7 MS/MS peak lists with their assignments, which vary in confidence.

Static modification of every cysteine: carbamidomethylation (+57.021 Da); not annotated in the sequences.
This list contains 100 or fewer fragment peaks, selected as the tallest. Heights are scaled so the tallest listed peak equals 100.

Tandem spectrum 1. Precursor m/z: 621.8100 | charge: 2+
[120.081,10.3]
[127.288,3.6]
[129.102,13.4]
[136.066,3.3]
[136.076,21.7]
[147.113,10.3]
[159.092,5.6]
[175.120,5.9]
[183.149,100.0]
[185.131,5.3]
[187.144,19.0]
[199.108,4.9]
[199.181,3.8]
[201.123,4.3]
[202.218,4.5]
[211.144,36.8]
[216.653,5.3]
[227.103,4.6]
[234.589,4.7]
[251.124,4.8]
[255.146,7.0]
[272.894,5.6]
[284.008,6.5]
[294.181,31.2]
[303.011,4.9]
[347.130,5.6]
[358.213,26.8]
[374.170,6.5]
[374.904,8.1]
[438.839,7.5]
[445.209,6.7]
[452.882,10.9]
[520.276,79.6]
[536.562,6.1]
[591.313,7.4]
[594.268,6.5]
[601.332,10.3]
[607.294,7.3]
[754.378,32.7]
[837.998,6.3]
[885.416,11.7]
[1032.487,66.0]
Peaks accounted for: 147.113 is y1 | 294.181 is y2 | 520.276 is y4 | 591.313 is y5 | 754.378 is y6 | 885.416 is y7 | 1032.487 is y8 | 211.144 is b2 | 358.213 is b3 | 129.102 is y1-H2O | 183.149 is a2 | 199.108 is PE-CO internal | 227.103 is PE internal | 374.170 is PEF internal | 445.209 is APEF internal | 120.081 is imm(F) | 136.076 is imm(Y)
Proposed peptide: PIFMYAPEFK (90%)
Molecular formula: C62H87N11O14S | Calculated monoisotopic mass: 1241.6155 Da | Intensity explained: 74% | Neutral mass: 1241.605 Da | Order taken from the database: P1-I2, P7-E8

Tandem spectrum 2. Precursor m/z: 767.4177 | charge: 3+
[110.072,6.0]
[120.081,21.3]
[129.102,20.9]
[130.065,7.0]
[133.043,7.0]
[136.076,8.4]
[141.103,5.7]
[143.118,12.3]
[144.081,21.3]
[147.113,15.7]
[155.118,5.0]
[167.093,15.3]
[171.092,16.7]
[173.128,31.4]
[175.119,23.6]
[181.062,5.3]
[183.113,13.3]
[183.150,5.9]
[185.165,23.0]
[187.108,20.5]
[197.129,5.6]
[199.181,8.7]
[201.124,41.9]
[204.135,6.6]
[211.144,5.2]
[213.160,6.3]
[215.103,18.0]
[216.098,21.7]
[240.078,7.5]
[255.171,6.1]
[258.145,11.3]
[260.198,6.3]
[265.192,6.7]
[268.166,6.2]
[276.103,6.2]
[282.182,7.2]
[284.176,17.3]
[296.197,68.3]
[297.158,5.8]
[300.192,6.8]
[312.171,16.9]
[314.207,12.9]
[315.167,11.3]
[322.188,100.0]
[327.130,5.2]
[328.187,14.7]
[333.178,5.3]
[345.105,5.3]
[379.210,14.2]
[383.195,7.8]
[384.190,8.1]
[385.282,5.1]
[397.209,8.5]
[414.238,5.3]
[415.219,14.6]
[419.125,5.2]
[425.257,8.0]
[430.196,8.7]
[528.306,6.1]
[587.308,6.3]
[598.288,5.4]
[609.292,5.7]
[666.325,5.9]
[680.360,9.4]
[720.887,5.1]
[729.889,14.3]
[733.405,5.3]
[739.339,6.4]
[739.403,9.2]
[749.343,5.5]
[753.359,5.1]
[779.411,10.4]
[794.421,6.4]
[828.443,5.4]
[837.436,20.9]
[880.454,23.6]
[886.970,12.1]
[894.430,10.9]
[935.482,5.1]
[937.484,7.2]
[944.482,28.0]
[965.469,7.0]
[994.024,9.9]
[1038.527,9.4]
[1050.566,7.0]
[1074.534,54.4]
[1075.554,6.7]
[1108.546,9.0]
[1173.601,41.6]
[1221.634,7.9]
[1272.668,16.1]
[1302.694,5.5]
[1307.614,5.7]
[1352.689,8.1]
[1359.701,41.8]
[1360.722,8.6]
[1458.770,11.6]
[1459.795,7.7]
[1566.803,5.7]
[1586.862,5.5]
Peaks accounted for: 379.210 is y3 | 937.484 is y8 | 1074.534 is y9 | 1173.601 is y10 | 587.308 is y10++ | 1272.668 is y11 | 1359.701 is y12 | 680.360 is y12++ | 1458.770 is y13 | 729.889 is y13++ | 837.436 is y15++ | 886.970 is y16++ | 944.482 is y17++ | 994.024 is y18++ | 1050.566 is y19++ | 201.124 is b2 | 314.207 is b3 | 528.306 is b5 | 720.887 is y13-H2O++ | 935.482 is y17-H2O++ | 183.113 is b2-H2O | 296.197 is b3-H2O | 173.128 is a2 | 282.182 is SLV-H2O internal | 297.158 is VSQ-H2O internal | 300.192 is SLV internal | 315.167 is VSQ internal | 328.187 is LVD internal | 414.238 is VSQV internal | 415.219 is SLVD internal | 430.196 is DVSQ internal | 110.072 is imm(H) | 120.081 is imm(F)
Proposed peptide: LSLVDVSQVSVVHTLQTDFRG (99%)
Molecular formula: C101H166N28O33 | Calculated monoisotopic mass: 2299.2172 Da | Intensity explained: 45% | Neutral mass: 2299.231 Da | Order taken from the database: L1-S2, S7-Q8, T14-D18, F19-G21

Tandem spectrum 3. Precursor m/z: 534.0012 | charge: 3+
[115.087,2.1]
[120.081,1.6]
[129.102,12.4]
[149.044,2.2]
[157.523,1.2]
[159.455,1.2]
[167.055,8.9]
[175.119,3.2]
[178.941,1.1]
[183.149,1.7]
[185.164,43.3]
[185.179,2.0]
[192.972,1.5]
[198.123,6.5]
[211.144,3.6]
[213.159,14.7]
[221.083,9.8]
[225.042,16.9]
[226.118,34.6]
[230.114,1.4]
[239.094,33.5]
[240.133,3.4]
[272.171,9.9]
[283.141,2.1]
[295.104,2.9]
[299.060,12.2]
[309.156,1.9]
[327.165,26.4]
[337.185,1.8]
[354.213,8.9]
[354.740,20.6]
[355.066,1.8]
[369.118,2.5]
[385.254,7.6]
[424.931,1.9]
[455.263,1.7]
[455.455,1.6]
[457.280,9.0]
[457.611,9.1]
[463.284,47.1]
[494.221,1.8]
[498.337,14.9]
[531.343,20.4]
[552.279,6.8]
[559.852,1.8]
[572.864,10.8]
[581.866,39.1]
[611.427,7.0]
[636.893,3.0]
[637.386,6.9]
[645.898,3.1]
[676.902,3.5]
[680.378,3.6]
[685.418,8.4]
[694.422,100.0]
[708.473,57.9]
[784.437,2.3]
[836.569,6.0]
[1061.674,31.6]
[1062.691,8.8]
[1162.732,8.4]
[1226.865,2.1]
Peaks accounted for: 175.119 is y1 | 272.171 is y2 | 385.254 is y3 | 498.337 is y4 | 611.427 is y5 | 708.473 is y6 | 354.740 is y6++ | 836.569 is y7 | 1061.674 is y9 | 531.343 is y9++ | 1162.732 is y10 | 581.866 is y10++ | 645.898 is y11++ | 694.422 is y12++ | 463.284 is y12+++ | 213.159 is b2 | 572.864 is y10-H2O++ | 636.893 is y11-H2O++ | 637.386 is y11-NH3++ | 685.418 is y12-H2O++ | 185.164 is a2 | 183.149 is PL-CO internal | 198.123 is PQ-CO internal | 211.144 is PL internal | 226.118 is PQ internal | 230.114 is QT internal | 309.156 is PQT-H2O internal | 327.165 is PQT internal | 354.213 is PQK internal | 455.263 is TPQK internal | 552.279 is PQTPQ internal
Proposed peptide: LVPQTPQKPLIIPR (99%)
Molecular formula: C75H130N20O18 | Calculated monoisotopic mass: 1598.9872 Da | Intensity explained: 77% | Neutral mass: 1598.982 Da | Order taken from the database: L1-V2, P6-Q7

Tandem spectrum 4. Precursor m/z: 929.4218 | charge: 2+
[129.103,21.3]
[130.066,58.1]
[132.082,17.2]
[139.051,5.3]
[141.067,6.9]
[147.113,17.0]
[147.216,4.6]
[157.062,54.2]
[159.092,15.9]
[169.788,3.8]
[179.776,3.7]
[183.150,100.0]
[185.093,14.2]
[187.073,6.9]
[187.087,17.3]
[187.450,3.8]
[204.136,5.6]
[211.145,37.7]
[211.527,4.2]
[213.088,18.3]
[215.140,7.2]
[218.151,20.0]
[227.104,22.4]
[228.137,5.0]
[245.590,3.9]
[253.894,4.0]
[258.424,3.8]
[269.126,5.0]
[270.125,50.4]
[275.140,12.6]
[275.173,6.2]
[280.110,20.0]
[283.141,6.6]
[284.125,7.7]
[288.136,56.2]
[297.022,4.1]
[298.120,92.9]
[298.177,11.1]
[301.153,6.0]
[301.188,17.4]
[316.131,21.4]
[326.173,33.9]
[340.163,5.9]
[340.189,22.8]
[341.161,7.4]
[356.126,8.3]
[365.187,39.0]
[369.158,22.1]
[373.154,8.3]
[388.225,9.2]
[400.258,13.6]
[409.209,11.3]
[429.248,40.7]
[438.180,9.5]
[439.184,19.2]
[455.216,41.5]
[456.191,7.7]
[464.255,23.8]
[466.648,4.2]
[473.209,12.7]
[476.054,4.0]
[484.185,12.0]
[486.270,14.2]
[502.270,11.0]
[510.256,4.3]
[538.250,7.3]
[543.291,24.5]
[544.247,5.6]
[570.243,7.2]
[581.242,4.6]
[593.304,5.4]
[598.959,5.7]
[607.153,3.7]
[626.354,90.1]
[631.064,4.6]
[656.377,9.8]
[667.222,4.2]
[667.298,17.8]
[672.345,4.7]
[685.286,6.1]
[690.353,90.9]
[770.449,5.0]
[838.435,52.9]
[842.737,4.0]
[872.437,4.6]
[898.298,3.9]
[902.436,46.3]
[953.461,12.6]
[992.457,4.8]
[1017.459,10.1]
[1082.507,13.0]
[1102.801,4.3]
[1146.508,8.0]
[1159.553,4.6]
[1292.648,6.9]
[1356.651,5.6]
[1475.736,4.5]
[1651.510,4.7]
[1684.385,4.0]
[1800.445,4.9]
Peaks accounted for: 147.113 is y1 | 218.151 is y2 | 365.187 is y3 | 464.255 is y4 | 593.304 is y5 | 690.353 is y6 | 902.436 is y8 | 1017.459 is y9 | 1146.508 is y10 | 1356.651 is y12 | 316.131 is b2 | 129.103 is y1-H2O | 301.188 is y3-CH4SO | 400.258 is y4-CH4SO | 626.354 is y6-CH4SO | 672.345 is y6-H2O | 838.435 is y8-CH4SO | 953.461 is y9-CH4SO | 1082.507 is y10-CH4SO | 1292.648 is y12-CH4SO | 298.120 is b2-H2O | 369.158 is b3-H2O | 484.185 is b4-H2O | 581.242 is b5-H2O | 288.136 is a2 | 284.125 is ADP internal | 326.173 is DPI internal | 340.189 is PIE internal | 373.154 is WAD internal | 439.184 is PDPE internal | 455.216 is DPIE internal | 473.209 is PEVM[+15.9949] internal | 538.250 is PDPEV internal | 544.247 is PEVM[+15.9949]A internal | 667.298 is PIEDPD internal | 685.286 is PDPEVM[+15.9949] internal | 159.092 is imm(W)
Proposed peptide: EWADPIEDPDPEVM[+15.9949]AK (99%)
Molecular formula: C81H120N18O30S | Calculated monoisotopic mass: 1856.8138 Da | Intensity explained: 54% | Neutral mass: 1856.829 Da | Order taken from the database: E1-W2, A3-D4, P5-I6, P9-D10

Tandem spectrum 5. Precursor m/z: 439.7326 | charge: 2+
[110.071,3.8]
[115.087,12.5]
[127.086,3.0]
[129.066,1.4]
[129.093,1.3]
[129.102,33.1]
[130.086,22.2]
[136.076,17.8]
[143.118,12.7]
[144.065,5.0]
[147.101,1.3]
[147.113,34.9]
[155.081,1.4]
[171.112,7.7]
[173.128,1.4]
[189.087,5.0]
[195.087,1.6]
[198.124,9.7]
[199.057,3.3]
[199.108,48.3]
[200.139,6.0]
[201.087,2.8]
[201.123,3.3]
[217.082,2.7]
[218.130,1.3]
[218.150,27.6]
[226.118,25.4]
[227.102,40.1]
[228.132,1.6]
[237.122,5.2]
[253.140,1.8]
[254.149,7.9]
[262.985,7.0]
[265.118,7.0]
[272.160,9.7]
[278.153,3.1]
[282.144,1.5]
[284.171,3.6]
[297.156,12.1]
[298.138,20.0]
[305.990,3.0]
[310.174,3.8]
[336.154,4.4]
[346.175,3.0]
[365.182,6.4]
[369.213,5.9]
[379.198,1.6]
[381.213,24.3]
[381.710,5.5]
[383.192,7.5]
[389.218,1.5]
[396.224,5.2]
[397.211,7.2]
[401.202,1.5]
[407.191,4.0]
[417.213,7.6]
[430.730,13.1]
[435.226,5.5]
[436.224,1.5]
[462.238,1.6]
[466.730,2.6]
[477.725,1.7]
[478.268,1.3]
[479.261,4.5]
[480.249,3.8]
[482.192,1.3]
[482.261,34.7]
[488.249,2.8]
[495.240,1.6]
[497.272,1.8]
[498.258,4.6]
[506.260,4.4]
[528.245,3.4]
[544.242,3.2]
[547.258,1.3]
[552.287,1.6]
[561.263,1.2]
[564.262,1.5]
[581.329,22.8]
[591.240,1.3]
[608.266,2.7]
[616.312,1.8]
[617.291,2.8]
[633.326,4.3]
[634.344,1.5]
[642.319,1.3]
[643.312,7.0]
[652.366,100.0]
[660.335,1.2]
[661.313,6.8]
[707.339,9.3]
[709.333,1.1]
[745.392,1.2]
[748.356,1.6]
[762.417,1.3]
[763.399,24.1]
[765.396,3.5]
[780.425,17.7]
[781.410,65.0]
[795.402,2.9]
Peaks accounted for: 147.113 is y1 | 218.150 is y2 | 381.213 is y3 | 482.261 is y4 | 581.329 is y5 | 652.366 is y6 | 781.410 is y7 | 227.102 is b2 | 298.138 is b3 | 397.211 is b4 | 498.258 is b5 | 661.313 is b6 | 129.102 is y1-H2O | 130.086 is y1-NH3 | 200.139 is y2-H2O | 201.123 is y2-NH3 | 763.399 is y7-H2O | 379.198 is b4-H2O | 480.249 is b5-H2O | 643.312 is b6-H2O | 199.108 is a2 | 369.213 is a4 | 633.326 is a6 | 430.730 is parent-H2O++ | 143.118 is AV-CO internal | 171.112 is AV internal | 201.087 is Q[+0.9840]A internal | 237.122 is TY-CO internal | 254.149 is AVT-H2O internal | 265.118 is TY internal | 272.160 is AVT internal | 336.154 is TYA internal | 401.202 is Q[+0.9840]AVT internal | 435.226 is AVTY internal | 136.076 is imm(Y)
Proposed peptide: PQ[+0.9840]AVTYAK (70%) / PQAVTYAK with an M+1 precursor (30%)
Neutral mass: 877.451 Da

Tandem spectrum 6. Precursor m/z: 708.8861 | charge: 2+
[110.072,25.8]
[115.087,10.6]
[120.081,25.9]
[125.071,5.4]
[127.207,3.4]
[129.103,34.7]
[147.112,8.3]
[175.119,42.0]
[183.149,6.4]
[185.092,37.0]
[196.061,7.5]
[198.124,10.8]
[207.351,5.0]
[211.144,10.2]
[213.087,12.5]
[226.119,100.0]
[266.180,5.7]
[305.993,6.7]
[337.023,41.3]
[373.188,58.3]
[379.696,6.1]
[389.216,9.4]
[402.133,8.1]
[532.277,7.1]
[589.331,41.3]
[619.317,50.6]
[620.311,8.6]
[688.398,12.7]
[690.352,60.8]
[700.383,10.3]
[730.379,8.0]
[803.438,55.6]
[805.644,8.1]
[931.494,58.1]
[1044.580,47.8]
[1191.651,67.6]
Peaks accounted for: 175.119 is y1 | 619.317 is y6 | 690.352 is y7 | 803.438 is y8 | 931.494 is y9 | 1044.580 is y10 | 1191.651 is y11 | 226.119 is b2 | 373.188 is b3 | 198.124 is a2 | 389.216 is QFL internal | 120.081 is imm(F)
Proposed peptide: PQFLQLASANTAR (99%)
Molecular formula: C62H101N19O19 | Calculated monoisotopic mass: 1415.7521 Da | Intensity explained: 64% | Neutral mass: 1415.758 Da | Order taken from the database: P1-Q2, S8-A12

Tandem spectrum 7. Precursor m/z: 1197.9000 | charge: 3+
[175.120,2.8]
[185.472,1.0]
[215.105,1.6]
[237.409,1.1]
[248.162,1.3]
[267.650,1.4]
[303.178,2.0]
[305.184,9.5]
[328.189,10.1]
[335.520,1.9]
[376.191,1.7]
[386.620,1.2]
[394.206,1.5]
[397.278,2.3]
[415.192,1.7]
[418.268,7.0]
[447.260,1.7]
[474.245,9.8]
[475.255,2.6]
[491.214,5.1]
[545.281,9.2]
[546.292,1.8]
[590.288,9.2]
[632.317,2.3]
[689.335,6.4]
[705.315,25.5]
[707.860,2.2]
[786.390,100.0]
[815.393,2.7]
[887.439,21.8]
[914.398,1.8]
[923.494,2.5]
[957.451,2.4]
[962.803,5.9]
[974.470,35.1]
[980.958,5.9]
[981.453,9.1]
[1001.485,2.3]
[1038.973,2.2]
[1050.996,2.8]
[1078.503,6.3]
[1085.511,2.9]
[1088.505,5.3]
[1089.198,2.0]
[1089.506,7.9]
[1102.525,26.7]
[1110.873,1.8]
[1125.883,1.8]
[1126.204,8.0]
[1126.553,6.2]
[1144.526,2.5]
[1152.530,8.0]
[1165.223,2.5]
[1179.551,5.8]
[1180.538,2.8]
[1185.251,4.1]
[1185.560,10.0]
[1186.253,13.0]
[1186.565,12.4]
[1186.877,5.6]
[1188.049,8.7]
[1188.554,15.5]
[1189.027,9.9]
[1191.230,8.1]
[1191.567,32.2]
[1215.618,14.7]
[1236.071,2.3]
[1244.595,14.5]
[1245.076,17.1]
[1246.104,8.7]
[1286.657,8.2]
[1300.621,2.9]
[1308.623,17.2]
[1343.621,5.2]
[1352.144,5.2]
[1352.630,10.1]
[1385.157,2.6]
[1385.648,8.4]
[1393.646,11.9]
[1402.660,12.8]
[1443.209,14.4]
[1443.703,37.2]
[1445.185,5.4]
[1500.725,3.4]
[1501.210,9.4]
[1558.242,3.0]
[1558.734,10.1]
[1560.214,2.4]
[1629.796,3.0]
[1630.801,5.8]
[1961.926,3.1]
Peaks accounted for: 175.120 is y1 | 303.178 is y2 | 474.245 is y4 | 545.281 is y5 | 632.317 is y6 | 689.335 is y7 | 786.390 is y8 | 887.439 is y9 | 974.470 is y10 | 1102.525 is y11 | 1215.618 is y12 | 1286.657 is y13 | 707.860 is y14++ | 1629.796 is y16 | 815.393 is y16++ | 1038.973 is b16++ | 1089.506 is b17++ | 1189.027 is b19++ | 957.451 is y10-NH3 | 1085.511 is y11-NH3 | 1188.049 is y22-H2O++ | 1188.554 is y22-NH3++ | 1144.526 is b18-H2O++ | 1180.538 is b19-NH3++ | 1300.621 is b21-H2O++ | 328.189 is VDL internal | 376.191 is DLF internal | 475.255 is VDLF internal | 491.214 is DLFD internal | 1630.801 is y16 iso1
Proposed peptide: [+42.0106]-KHTCRVDLFDDPCYINTQALQSTPGSAGNQR (98%)
Molecular formula: C150H235N47O52S2 | Calculated monoisotopic mass: 3590.6631 Da | Intensity explained: 43% | Neutral mass: 3590.678 Da | Order taken from the database: K1-I15, G28-N29

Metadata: Source organism: Homo sapiens. Fragmentation method: HCD.